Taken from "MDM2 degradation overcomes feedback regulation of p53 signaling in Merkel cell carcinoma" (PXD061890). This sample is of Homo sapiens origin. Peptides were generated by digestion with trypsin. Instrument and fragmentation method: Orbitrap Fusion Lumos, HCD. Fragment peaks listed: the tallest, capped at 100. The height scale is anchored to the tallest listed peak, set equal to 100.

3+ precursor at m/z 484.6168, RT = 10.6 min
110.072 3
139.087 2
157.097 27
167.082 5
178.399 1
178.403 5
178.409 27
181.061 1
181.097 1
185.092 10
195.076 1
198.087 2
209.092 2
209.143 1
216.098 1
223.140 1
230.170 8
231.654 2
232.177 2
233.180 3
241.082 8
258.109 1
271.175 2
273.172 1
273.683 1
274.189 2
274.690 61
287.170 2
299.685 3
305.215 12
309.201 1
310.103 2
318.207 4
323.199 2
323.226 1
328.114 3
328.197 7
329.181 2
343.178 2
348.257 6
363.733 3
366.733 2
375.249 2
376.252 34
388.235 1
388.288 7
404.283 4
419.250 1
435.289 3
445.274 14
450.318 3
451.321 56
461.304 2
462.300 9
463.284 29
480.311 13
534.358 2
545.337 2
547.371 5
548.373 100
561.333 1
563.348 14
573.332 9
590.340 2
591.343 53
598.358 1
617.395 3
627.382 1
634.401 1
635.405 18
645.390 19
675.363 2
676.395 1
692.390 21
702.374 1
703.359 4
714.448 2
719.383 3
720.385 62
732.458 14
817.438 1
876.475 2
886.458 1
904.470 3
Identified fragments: y1 451.32; y2 548.37; y2^2+ 274.69; y3 635.41; y3^2+ 318.21; y4 732.46; y4^2+ 366.73; b1 376.25; b2 463.28; b3 591.34; b4 720.39; b5 817.44; b6 904.47; y3-18 617.40; y3-18^2+ 309.20; y4-18 714.45; b2-18 445.27; b3-18 573.33; b4-18 702.37; b4-17 703.36; b6-18 886.46; a1 348.26; a2 435.29; a3 563.35; a4 692.39; a6 876.48; internal-PS-28 157.10; internal-PS-18 167.08; internal-PS 185.09; internal-SQ-18 198.09; internal-SQ 216.10; internal-QE 258.11; cleaved tag 305.22
Interpretation: [TMTpro]-ASQEPSPK[TMTpro] [high, 99%]
Chemical formula: C51[13C]14H108N12[15N]4O20
Error: +0.6 ppm
Explained intensity: 76%
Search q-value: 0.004
Organism: Homo sapiens